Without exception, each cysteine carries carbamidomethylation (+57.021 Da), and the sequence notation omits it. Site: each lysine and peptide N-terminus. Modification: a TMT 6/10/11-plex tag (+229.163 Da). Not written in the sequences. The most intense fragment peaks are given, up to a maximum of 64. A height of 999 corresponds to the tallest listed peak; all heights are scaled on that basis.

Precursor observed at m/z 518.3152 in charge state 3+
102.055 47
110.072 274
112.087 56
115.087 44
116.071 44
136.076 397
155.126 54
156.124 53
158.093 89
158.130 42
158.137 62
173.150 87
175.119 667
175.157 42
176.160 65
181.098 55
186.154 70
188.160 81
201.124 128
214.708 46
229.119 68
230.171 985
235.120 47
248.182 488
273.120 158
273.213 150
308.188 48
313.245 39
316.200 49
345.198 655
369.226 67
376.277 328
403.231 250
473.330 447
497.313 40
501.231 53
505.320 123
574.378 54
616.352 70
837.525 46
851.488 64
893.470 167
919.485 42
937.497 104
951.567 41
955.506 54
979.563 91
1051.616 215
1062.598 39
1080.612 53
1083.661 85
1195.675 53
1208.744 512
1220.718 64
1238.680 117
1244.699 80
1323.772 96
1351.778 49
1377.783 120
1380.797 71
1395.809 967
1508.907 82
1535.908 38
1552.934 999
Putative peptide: N[Deamidated]KYNTPK, probability 98%
Chemical formula: C62[13C]12H120N13[15N]3O19
Calculated mass: 1551.9229 Da
Mass error: +0.5 ppm
Bonds covered: 5 of 6
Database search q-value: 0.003
From protein: Large ribosomal subunit protein uL18 (RPL5, P46777)
Taxon: Homo sapiens
Observed mass: 1551.924 Da
Order taken from the database: Y3-N4
Annotation: 136.076 (imm(Y)); 230.171 (tag ion); 345.198 (b1); 376.277 (y1); 473.330 (y2); 574.378 (y3); 837.525 (a3); 851.488 (y5); 951.567 (a4); 979.563 (b4); 1062.598 (b5-H2O); 1080.612 (b5); 1208.744 (y6); 1552.934 (p)

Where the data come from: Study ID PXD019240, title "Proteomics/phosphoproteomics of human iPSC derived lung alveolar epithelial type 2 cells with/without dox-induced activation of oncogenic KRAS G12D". organism=Homo sapiens. Sample details: strain: iPSC line with NKX2-1 GFP and SFTPC tdTomato reporters; material: iPSC-derived alveolar epithelial type 2 cells; genotype: doxycycline-inducible KRAS G12D in AAVS1; extract: whole proteome; tmt mix: doxycycline vs vehicle. Enzymatic digestion was performed using trypsin. The experiment used Q Exactive HF-X as its mass spectrometer. These are deconvoluted peaks, so an ion of higher charge, the precursor included, can appear at its 1+ m/z.